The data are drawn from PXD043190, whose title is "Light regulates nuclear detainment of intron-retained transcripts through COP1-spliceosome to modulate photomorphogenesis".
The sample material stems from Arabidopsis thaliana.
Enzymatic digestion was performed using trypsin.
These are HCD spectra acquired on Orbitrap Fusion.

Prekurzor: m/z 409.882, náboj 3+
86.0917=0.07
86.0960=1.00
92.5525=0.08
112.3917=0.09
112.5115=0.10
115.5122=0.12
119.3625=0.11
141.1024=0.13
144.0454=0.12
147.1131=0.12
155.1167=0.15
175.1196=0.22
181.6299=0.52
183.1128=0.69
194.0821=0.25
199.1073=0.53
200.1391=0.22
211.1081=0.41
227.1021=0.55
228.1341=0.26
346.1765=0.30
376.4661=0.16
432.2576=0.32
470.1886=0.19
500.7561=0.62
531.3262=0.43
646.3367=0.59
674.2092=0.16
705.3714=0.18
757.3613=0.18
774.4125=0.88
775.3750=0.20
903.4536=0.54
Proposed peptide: LNPEQDVERK
Est. probability: 0.99
Not ruled out: none
Theoretical neutral mass: 1226.6255 Da | Matched intensity: 58% | Backbone bonds with an ion: 6 of 9
Fragment matches: 86.10 = imm(L/I); 774.41 = y6+; 500.76 = y8++; 227.10 = internal PE; 903.45 = y7+; 199.11 = internal PE-CO; 531.33 = y4+; 211.11 = b2-NH3+; 432.26 = y3+; 228.13 = b2+; 200.14 = a2+; 470.19 = internal PEQD; 147.11 = y1+